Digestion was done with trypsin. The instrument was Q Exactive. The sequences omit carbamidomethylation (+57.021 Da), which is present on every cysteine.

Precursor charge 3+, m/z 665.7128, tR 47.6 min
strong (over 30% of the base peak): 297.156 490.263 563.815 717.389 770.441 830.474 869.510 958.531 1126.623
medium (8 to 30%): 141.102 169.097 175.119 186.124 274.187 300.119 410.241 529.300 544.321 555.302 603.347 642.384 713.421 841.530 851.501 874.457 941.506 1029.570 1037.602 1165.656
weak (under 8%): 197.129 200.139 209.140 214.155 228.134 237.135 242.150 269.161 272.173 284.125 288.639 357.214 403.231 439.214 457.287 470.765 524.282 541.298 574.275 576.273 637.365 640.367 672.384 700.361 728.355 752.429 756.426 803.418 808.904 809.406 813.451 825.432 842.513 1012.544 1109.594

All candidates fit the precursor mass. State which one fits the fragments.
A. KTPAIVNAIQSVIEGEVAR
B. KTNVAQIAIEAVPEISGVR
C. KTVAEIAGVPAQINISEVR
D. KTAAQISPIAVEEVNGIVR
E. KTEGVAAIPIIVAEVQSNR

The peptide is KTVAEIAGVPAQINISEVR (C). Matching b and y ions: 1 for A, 2 for B, 19 for C, 2 for D and 3 for E.

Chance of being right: 99%
Peak assignments: 869.510 b9; 717.389 y6; 297.156 internal PAQ; 830.474 y7; 1126.623 y10; 563.815 y10^2; 770.441 b8; 490.263 y4; 958.531 y8; 603.347 y5; 169.097 internal PA; 1029.570 y9; 274.187 y2; 141.102 internal PA-CO; 642.384 b6; 1165.656 b12; 175.119 y1; 555.302 y10-NH3^2; 1037.602 b11; 941.506 y8-NH3; 851.501 b9-H2O; 529.300 b5; 713.421 b7; 410.241 internal PAQI; 470.765 y8-H2O^2; 403.231 y3; 228.134 internal IN; 1109.594 y10-NH3; 524.282 internal PAQIN; 752.429 b8-H2O; 637.365 internal PAQINI; 200.139 internal IN-CO; 197.129 internal VP; 242.150 internal QI; 700.361 y6-NH3; 813.451 y7-NH3; 1012.544 y9-NH3; 214.155 internal QI-CO; 357.214 b7^2